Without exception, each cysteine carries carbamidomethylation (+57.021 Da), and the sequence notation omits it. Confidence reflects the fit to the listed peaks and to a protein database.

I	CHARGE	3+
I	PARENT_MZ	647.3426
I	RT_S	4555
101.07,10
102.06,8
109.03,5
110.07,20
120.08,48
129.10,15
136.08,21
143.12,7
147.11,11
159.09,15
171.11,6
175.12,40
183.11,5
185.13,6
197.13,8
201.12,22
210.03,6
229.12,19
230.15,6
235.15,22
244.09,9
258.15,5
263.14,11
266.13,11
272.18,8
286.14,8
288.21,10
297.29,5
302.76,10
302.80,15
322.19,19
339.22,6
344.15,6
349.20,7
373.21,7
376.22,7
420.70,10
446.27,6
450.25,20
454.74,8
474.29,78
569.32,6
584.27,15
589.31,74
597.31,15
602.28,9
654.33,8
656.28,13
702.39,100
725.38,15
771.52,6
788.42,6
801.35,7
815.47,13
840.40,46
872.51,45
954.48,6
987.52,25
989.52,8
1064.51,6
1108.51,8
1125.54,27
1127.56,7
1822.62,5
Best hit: ALHQFGADLDGLLDWLR
Estimated probability: 0.99
Close rivals: -
Calculated monoisotopic mass: 1938.9952 Da
Precursor mass error: +5.5 ppm
Order not shown by the fragments: A1-L2
Peak identities: 101.07: Q immonium | 110.07: H immonium | 120.08: F immonium | 143.12: internal GL-CO | 159.09: W immonium | 171.11: internal GL | 175.12: y1 | 185.13: b2 | 201.12: internal DL-CO | 229.12: internal DL | 244.09: internal GAD | 266.13: internal HQ | 286.14: internal LDG | 288.21: y2 | 322.19: b3 | 344.15: internal DLD | 420.70: b8++ | 450.25: b4 | 474.29: y3 | 569.32: a5 | 589.31: y4 | 597.31: b5 | 654.33: b6 | 702.39: y5 | 725.38: b7 | 815.47: y6 | 840.40: b8 | 872.51: y7 | 987.52: y8 | 1108.51: b11-NH3 | 1125.54: b11

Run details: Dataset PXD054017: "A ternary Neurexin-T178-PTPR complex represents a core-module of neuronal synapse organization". Species listed for the study: Mus musculus and Rattus norvegicus. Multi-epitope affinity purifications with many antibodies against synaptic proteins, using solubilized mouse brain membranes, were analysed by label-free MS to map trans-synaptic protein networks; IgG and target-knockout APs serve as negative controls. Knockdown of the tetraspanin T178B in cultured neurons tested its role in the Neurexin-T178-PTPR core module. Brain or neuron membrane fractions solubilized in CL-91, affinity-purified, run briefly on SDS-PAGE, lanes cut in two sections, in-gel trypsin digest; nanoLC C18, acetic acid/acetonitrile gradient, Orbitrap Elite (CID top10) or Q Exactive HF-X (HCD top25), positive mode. Digestion of the proteins employed trypsin. Fragment ions were generated by HCD.